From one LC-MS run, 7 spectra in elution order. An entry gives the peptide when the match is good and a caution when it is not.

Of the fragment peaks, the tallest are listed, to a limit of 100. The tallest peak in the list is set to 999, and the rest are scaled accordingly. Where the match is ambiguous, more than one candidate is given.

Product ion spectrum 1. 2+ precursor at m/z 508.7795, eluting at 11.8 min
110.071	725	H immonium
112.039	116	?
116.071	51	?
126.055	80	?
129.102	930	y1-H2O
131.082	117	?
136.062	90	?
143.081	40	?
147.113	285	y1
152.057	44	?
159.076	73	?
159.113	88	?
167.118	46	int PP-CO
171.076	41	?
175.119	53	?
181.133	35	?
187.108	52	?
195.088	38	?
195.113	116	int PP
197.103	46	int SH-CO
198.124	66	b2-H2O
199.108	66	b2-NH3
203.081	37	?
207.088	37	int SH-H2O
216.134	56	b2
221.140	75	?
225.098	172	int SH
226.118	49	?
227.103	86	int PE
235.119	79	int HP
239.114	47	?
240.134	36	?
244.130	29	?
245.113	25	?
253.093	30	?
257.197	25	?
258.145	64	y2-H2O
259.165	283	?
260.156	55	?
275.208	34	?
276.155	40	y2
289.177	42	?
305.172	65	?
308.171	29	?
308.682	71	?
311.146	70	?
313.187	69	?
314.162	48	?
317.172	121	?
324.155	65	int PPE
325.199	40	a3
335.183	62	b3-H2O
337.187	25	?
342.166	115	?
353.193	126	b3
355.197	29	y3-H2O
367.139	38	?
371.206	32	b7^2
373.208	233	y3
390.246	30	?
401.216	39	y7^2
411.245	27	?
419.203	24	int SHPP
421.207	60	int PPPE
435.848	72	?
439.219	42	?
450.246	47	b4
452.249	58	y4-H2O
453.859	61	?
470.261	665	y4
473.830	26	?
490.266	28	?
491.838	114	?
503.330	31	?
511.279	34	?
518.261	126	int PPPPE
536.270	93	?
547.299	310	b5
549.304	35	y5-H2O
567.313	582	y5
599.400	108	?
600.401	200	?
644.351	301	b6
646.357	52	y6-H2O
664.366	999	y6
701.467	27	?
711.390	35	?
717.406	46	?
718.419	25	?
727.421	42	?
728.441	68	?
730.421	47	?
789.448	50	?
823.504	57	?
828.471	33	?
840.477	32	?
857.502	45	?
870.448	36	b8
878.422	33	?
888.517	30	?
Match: KSHPPPPEK
Certainty: firm
Formula: C46H73N13O13
Calculated monoisotopic mass: 1015.5451 Da
Precursor mass error: -0.6 ppm
Intensity explained: 64%
Bonds covered: 7 of 8
Source protein: Negative regulator of P-body association (NBDY, A0A0U1RRE5)
Precursor neutral mass: 1015.544 Da
Residues whose order the peaks leave open: K1-S2

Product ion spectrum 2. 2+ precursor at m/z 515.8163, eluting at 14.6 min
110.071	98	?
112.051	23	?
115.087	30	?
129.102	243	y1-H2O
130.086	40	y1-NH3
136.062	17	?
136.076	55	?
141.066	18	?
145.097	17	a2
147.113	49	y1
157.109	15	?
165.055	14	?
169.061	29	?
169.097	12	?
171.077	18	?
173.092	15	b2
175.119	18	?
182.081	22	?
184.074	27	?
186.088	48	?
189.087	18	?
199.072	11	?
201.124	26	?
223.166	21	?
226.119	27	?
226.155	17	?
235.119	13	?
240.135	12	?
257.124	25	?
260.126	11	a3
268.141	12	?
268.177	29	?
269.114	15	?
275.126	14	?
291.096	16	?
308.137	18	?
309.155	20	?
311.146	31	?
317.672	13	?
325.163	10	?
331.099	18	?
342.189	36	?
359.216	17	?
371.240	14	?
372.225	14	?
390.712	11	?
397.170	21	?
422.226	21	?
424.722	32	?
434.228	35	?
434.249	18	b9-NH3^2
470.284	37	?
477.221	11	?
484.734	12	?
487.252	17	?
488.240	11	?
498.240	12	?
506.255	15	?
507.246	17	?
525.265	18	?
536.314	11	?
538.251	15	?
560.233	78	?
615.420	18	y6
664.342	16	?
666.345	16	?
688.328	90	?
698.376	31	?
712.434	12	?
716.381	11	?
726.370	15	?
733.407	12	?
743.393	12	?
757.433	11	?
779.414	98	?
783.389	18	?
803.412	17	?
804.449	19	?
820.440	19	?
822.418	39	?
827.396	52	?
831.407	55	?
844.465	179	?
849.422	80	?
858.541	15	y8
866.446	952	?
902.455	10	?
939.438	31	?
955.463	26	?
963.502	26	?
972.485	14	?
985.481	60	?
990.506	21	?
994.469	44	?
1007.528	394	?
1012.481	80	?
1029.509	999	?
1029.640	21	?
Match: ATDKGKLAVK
Certainty: fair
Precursor neutral mass: 1029.618 Da

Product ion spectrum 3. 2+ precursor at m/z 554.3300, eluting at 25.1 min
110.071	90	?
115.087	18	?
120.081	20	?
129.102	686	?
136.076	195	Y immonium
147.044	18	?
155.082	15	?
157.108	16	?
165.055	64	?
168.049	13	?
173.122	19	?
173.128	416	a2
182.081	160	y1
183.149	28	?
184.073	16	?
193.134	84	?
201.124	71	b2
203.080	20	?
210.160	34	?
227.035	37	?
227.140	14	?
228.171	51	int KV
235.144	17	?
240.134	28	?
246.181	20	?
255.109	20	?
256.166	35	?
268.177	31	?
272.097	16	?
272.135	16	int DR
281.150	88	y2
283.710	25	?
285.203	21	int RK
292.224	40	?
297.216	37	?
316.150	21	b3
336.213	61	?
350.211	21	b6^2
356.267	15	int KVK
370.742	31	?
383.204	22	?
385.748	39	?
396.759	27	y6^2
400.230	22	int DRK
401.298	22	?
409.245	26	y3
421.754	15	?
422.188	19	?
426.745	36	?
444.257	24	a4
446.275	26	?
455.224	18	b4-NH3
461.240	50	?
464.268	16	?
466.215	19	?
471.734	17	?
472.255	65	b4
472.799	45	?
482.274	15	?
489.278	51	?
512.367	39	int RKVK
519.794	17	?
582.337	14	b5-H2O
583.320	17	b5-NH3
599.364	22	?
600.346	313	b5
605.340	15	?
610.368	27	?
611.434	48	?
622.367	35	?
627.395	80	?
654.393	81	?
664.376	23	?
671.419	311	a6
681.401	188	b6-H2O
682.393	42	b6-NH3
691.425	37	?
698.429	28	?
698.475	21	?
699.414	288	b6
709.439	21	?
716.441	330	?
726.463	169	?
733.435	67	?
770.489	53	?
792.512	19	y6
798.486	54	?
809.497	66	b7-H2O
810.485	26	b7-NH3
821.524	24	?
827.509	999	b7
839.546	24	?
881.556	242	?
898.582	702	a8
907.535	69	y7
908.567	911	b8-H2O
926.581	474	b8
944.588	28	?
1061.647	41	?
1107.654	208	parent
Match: SLDRKVKVY
Certainty: firm
Formula: C50H86N14O14
Calculated monoisotopic mass: 1106.6448 Da
Precursor mass error: +0.6 ppm
Intensity explained: 63%
Bonds covered: 7 of 8
Source protein: U3 small nucleolar RNA-associated protein 15 homolog (UTP15, Q8TED0)
Precursor neutral mass: 1106.645 Da
Residues whose order the peaks leave open: S1-L2

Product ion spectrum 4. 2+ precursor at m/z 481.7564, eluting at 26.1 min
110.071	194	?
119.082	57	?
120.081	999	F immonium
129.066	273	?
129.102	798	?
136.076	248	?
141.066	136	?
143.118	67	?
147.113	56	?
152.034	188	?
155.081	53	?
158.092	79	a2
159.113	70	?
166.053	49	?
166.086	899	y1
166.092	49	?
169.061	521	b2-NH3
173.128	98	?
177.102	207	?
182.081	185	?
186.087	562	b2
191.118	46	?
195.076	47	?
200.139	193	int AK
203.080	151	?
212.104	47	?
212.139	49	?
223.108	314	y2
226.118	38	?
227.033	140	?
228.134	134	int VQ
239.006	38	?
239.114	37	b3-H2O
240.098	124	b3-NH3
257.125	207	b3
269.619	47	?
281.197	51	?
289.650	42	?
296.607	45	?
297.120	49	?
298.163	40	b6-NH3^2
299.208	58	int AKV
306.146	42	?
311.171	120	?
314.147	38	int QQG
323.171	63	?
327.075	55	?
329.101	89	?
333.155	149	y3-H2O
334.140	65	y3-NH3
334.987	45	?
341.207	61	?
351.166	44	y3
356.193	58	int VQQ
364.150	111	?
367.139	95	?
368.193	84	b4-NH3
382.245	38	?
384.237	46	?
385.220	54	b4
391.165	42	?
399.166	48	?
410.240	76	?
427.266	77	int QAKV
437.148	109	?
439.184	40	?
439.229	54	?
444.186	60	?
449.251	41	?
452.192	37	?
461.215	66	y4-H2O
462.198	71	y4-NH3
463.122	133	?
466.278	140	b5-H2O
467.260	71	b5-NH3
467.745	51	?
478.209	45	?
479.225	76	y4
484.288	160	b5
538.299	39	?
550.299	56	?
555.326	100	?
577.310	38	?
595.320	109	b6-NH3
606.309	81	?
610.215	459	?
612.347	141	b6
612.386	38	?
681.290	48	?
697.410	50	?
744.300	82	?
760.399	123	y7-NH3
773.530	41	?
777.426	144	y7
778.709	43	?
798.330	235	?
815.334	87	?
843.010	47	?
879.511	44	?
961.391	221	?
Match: GQAKVQQGF
Certainty: firm
Formula: C42H67N13O13
Calculated monoisotopic mass: 961.4981 Da
Precursor mass error: +0.1 ppm
Intensity explained: 46%
Bonds covered: 7 of 8
Source protein: Clustered mitochondria protein homolog (CLUH, O75153)
Precursor neutral mass: 961.498 Da
Residues whose order the peaks leave open: G1-Q2

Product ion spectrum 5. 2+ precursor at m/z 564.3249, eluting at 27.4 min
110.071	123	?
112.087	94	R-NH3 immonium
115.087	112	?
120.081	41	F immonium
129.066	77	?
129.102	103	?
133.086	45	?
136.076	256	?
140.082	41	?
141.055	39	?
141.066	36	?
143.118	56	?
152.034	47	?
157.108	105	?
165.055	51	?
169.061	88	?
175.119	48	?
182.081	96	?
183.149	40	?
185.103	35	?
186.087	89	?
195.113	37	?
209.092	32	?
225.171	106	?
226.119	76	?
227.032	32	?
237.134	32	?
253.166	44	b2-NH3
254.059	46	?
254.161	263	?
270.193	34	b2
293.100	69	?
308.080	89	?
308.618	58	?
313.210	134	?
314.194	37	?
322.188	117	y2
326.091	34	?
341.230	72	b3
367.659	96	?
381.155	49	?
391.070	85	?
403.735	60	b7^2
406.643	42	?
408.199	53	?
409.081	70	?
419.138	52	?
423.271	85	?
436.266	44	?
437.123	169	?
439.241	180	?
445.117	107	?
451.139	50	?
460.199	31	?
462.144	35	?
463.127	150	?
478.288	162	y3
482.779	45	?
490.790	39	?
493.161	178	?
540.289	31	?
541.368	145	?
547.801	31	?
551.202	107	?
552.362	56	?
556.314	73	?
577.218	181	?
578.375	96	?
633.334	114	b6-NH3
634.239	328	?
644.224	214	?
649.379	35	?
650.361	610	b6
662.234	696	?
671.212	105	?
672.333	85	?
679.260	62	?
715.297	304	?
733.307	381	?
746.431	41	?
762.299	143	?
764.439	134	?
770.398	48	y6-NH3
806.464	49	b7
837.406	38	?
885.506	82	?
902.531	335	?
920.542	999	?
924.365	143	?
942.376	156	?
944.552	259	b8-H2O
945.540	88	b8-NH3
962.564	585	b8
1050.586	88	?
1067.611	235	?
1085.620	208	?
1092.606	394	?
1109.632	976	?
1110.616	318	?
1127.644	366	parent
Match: RIAPPDRRF
Certainty: firm
Formula: C50H82N18O12
Calculated monoisotopic mass: 1126.6360 Da
Precursor mass error: -0.6 ppm
Intensity explained: 20%
Bonds covered: 5 of 8
Precursor neutral mass: 1126.635 Da
Residues whose order the peaks leave open: R1-I2, P4-D6

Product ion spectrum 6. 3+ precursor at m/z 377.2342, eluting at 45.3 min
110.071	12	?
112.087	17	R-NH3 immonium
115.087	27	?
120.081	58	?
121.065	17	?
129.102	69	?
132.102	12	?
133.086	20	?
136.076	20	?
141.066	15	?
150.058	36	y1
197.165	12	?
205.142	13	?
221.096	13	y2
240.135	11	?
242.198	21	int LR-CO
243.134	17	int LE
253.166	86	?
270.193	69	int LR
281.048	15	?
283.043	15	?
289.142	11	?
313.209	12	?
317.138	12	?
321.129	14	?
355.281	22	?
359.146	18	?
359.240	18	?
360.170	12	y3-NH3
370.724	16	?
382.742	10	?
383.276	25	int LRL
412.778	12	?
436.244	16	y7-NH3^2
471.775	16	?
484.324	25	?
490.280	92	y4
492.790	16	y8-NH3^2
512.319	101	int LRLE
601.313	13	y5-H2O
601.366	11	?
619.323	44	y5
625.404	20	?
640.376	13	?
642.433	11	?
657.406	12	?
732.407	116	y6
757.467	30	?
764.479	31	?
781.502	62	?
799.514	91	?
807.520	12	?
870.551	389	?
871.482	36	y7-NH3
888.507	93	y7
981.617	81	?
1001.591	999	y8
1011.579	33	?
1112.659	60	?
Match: KLRLEIRAM
Certainty: firm
Formula: C49H92N16O12S
Calculated monoisotopic mass: 1128.6801 Da
Precursor mass error: +0.6 ppm
Intensity explained: 55%
Bonds covered: 7 of 8
Source protein: Vacuolar protein sorting-associated protein 28 homolog (VPS28, Q9UK41)
Precursor neutral mass: 1128.681 Da
Residues whose order the peaks leave open: I6-R7

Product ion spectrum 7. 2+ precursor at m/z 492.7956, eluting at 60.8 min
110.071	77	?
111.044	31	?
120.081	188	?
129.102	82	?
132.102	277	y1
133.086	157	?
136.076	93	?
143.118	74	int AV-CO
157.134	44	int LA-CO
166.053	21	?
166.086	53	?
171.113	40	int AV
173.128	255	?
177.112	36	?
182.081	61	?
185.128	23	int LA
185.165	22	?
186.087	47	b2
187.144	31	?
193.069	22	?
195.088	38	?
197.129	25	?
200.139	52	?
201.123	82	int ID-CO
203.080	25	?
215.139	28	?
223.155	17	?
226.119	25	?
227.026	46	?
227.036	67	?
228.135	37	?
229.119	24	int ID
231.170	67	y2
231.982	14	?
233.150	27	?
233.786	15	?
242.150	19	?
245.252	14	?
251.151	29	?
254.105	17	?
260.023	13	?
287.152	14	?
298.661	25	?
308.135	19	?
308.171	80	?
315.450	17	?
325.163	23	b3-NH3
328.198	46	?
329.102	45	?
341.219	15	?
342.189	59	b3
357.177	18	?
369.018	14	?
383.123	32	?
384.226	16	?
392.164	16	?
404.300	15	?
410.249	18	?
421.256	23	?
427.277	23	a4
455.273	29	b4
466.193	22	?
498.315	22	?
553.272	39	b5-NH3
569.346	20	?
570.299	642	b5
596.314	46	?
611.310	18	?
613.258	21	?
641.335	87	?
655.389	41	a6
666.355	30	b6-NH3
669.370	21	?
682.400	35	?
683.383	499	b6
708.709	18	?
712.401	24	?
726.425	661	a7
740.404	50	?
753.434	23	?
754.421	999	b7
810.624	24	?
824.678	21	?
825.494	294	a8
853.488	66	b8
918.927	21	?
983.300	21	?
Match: GQRIDLAVL
Certainty: firm
Formula: C43H77N13O13
Calculated monoisotopic mass: 983.5764 Da
Precursor mass error: +0.3 ppm
Intensity explained: 62%
Bonds covered: 7 of 8
Source protein: Ubiquitin-associated protein 2-like (UBAP2L, Q14157)
Precursor neutral mass: 983.577 Da
Residues whose order the peaks leave open: G1-Q2

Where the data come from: The sample was prepared from Homo sapiens. Recorded for this sample: material: lung tumor tissue; clinical group: non-small cell lung carcinoma; extract: MHC class I immunoprecipitation (W6/32), eluted peptides. The peptides went into the measurement without being digested by a protease. MS used: orbitrap.